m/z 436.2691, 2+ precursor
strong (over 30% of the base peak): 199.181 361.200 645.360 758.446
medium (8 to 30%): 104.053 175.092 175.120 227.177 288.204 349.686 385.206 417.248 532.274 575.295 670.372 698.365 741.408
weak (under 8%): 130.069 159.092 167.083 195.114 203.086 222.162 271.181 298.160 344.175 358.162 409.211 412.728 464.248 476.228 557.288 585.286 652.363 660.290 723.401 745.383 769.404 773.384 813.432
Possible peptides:
1. ILLDELR: 99%
Formula: C39H70N10O12; Monoisotopic mass: 870.5175 Da; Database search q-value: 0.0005; From protein: GTPase (C3Y92_08865, A0A4P6HMW0); Residues: 389-395; Measured neutral mass: 870.524 Da; Order not shown by the fragments: none
Fragment assignments:
- y1, 175.12
- a2, 199.18
- b2, 227.18
- y2-NH3, 271.18
- y2, 288.20
- internal LDE, 358.16
- y3, 417.25
- y4, 532.27
- y5, 645.36
- y6, 758.45

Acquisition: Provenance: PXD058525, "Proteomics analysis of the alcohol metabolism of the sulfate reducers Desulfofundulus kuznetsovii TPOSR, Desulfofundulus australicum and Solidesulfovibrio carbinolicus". Sample details: material: cells; genotype: wild type; treatment: electron donor: methanol; dose: 20 mM; medium: sulfate basal medium with cobalt and vitamin B12; time: mid-exponential phase. Protein digestion was performed with trypsin. The measurements used Orbitrap Exploris 480 as the mass spectrometer and HCD for fragmentation.